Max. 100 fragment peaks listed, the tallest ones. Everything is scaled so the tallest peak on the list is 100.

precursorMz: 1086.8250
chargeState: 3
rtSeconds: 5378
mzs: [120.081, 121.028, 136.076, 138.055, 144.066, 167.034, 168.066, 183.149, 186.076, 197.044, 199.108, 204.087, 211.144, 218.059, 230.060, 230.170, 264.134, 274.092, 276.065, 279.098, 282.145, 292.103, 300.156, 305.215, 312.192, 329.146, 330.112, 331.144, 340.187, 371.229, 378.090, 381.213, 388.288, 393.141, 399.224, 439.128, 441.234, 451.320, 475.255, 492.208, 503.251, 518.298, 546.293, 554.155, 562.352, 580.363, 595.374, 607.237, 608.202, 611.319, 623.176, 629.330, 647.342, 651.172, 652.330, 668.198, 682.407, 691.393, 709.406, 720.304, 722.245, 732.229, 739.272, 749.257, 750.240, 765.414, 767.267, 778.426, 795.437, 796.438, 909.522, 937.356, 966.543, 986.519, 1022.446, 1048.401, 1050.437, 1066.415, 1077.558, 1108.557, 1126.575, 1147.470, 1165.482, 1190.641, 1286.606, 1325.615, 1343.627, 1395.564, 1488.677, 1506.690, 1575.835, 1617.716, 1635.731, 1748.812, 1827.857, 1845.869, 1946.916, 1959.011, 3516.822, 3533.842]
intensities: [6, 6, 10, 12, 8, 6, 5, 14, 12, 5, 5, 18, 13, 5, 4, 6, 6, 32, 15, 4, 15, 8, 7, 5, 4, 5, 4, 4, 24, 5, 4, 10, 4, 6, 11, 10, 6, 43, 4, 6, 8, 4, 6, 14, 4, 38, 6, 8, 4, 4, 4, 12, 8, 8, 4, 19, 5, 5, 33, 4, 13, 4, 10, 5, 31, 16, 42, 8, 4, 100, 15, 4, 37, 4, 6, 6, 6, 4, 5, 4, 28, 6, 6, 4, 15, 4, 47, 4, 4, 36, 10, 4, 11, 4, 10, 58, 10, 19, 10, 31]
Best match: C(cam)DYDNVPTTVFTPLEYGC(cam)C(cam)GLSEEK(tmtpro) - 0.99
Mods: carbamidomethylation on C1, carbamidomethylation on C18, carbamidomethylation on C19 and a TMTpro tag on K25 | Formula: C134[13C]7H213N31[15N]2O49S3 | Mass error: +0.1 ppm | Cleavages seen: 21 of 24 | From protein: Thioredoxin reductase 1, cytoplasmic (Txnrd1, O89049) | Species: Rattus norvegicus | Measured neutral mass: 3257.453 Da
Fragment assignments:
m/z 451.320: y1
m/z 580.363: y2
m/z 709.406: y3
m/z 796.438: y4
m/z 909.522: y5
m/z 966.543: y6
m/z 1126.575: y7
m/z 1286.606: y8
m/z 1343.627: y9
m/z 1506.690: y10
m/z 1635.731: y11
m/z 1748.812: y12
m/z 1845.869: y13
m/z 1946.916: y14
m/z 276.065: b2
m/z 439.128: b3
m/z 554.155: b4
m/z 668.198: b5
m/z 767.267: b6
m/z 1066.415: b9
m/z 1165.482: b10
m/z 562.352: y2-H2O
m/z 691.393: y3-H2O
m/z 778.426: y4-H2O
m/z 1108.557: y7-H2O
m/z 1325.615: y9-H2O
m/z 1488.677: y10-H2O
m/z 1617.716: y11-H2O
m/z 1827.857: y13-H2O
m/z 651.172: b5-NH3
m/z 749.257: b6-H2O
m/z 750.240: b6-NH3
m/z 1048.401: b9-H2O
m/z 1147.470: b10-H2O
m/z 739.272: a6
m/z 183.149: internal PL-CO
m/z 199.108: internal PT
m/z 211.144: internal PL
m/z 218.059: internal GC(cam)
m/z 279.098: internal DY
m/z 282.145: internal PTT-H2O
m/z 300.156: internal PTT
m/z 312.192: internal TPL
m/z 329.146: internal DNV
m/z 331.144: internal C(cam)GL
m/z 340.187: internal PLE
m/z 378.090: internal GC(cam)C(cam)
m/z 393.141: internal YDN
m/z 399.224: internal VPTT
m/z 441.234: internal TPLE
m/z 492.208: internal YDNV
m/z 503.251: internal PLEY
m/z 546.293: internal PTTVF
m/z 647.342: internal PTTVFT
m/z 720.304: internal PLEYGC(cam)
m/z 120.081: Imm-F
m/z 136.076: Imm-Y
m/z 305.215: intact tag

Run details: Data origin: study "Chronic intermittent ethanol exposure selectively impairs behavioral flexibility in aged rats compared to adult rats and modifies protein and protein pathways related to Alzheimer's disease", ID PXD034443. The sample originates from Rattus norvegicus. Sample details: material: hippocampus; time: young adult (8 weeks old at start); tmt mix: ethanol gavage and water gavage rats; fraction: 14. Proteins were subjected to digestion with trypsin. Data were collected on Q Exactive HF.